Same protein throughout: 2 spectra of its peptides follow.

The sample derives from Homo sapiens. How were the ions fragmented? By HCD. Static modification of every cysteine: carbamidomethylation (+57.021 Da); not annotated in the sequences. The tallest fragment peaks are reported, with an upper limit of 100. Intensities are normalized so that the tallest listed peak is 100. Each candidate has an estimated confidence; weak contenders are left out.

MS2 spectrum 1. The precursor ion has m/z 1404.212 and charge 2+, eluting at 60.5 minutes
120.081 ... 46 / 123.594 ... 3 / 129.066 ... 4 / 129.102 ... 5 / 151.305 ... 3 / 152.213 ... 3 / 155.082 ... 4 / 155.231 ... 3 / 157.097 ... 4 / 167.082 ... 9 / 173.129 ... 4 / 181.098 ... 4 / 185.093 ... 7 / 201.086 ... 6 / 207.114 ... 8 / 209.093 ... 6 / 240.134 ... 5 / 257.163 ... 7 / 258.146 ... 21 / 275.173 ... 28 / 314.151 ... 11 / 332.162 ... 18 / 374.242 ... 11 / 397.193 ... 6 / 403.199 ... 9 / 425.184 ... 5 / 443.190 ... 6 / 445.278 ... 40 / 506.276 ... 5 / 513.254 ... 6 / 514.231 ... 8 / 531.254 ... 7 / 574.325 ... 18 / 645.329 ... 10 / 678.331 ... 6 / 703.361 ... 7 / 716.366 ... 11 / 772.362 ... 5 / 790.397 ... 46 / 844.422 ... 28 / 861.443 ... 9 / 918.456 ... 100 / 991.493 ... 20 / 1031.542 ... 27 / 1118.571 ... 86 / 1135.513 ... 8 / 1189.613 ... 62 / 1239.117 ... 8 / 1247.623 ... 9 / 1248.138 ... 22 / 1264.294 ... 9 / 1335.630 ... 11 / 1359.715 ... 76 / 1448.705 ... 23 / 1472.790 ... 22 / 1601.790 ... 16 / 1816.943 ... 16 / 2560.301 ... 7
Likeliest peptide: LAEPSFAQFSQEIGLASLGASEEAVQK
Estimated probability: 99%
Explained peaks:
120.08  immonium F
129.07  internal GA
129.10  y1-H2O
157.10  internal PS-CO
167.08  internal PS-H2O
185.09  internal PS
201.09  internal AE
257.16  y2-H2O
258.15  y2-NH3
275.17  y2
314.15  internal PSF-H2O
332.16  internal PSF
374.24  y3
403.20  internal PSFA
445.28  y4
531.25  internal PSFAQ
574.33  y5
645.33  b6
678.33  internal PSFAQF
703.36  y6
716.37  b7
790.40  y7
844.42  b8
861.44  y8
918.46  y9
991.49  b9
1031.54  y10
1118.57  y11
1189.61  y12
1239.12  y24-NH3++
1247.62  y24++
1335.63  b12
1359.72  y14
1448.71  b13
1472.79  y15
1601.79  b15-NH3
1816.94  y18

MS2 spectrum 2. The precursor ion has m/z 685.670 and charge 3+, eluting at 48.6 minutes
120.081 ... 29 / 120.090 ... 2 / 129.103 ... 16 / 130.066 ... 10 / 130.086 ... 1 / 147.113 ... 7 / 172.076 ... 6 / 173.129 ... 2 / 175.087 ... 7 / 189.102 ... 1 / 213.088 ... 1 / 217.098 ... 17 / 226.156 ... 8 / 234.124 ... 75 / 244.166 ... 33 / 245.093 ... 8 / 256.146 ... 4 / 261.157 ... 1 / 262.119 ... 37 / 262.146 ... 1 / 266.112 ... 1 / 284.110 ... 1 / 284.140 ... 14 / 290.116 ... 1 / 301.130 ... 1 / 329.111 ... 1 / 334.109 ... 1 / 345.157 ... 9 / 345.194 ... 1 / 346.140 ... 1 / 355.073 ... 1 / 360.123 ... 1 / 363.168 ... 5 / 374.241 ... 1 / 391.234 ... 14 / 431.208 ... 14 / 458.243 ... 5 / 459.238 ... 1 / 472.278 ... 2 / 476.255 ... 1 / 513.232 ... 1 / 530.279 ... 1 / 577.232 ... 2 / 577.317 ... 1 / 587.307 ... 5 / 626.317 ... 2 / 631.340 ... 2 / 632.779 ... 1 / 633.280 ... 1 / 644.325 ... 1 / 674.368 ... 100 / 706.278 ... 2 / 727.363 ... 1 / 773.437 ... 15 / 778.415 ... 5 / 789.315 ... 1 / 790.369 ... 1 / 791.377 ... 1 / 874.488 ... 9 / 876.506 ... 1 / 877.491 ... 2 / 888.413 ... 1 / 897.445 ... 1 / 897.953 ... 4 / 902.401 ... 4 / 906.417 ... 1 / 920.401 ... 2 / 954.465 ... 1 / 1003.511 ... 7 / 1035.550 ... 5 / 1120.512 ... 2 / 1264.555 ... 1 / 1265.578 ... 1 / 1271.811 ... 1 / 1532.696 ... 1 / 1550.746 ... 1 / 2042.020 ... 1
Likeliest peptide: NFTLKEDGM(ox)ETVPWFPK
Estimated probability: 99%
Explained peaks:
120.08  immonium F
129.10  y1-H2O
130.09  y1-NH3
147.11  y1
226.16  y2-H2O
234.12  a2
244.17  y2
245.09  b2-NH3
256.15  internal PW-CO
262.12  b2
284.14  internal PW
334.11  internal GM(ox)E
345.16  b3-H2O
346.14  b3-NH3
363.17  b3
391.23  y3
431.21  internal PWF
458.24  b4-H2O
472.28  internal TLKE
476.26  b4
530.28  internal VPWF
577.32  y4
632.78  b11-H2O++
633.28  b11-NH3++
674.37  y5
773.44  y6
790.37  y13++
874.49  y7
888.41  b8-NH3
897.45  y15++
906.42  b15++
1264.56  b11-H2O

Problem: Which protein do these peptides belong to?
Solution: Tryptophan 5-hydroxylase 1 (TPH1, P17752).

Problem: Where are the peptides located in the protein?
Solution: NFTLKEDGMETVPWFPK (94-110), LAEPSFAQFSQEIGLASLGASEEAVQK (281-307).

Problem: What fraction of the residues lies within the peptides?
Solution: 10%, that is 44 of 444 residues.